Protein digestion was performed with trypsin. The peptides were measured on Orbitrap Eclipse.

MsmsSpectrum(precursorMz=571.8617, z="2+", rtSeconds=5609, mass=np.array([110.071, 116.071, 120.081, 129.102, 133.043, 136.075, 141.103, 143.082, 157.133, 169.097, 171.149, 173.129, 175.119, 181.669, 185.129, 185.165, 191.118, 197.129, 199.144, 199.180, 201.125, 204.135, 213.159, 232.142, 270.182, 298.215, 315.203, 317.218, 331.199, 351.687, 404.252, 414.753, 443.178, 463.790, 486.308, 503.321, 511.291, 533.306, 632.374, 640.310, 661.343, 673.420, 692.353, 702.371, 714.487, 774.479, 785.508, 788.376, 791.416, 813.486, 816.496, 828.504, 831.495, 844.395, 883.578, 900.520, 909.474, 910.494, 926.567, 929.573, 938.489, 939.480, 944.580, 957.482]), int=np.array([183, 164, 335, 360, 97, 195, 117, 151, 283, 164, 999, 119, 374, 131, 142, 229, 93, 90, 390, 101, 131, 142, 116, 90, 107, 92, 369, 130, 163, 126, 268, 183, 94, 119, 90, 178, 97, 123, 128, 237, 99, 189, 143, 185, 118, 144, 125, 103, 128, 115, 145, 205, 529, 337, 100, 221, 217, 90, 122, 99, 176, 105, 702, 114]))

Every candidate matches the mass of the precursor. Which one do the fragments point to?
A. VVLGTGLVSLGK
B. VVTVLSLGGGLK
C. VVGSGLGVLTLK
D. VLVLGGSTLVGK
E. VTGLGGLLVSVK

Result: A, VVLGTGLVSLGK.

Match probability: 99%
Interpreted peaks: 129.102 is y1-H2O, 171.149 is a2, 199.144 is b2, 204.135 is y2, 270.182 is internal VLG, 317.218 is y3, 404.252 is y4, 463.790 is y10-H2O++, 503.321 is y5, 673.420 is y7, 774.479 is y8, 813.486 is y9-H2O, 831.495 is y9, 926.567 is y10-H2O, 944.580 is y10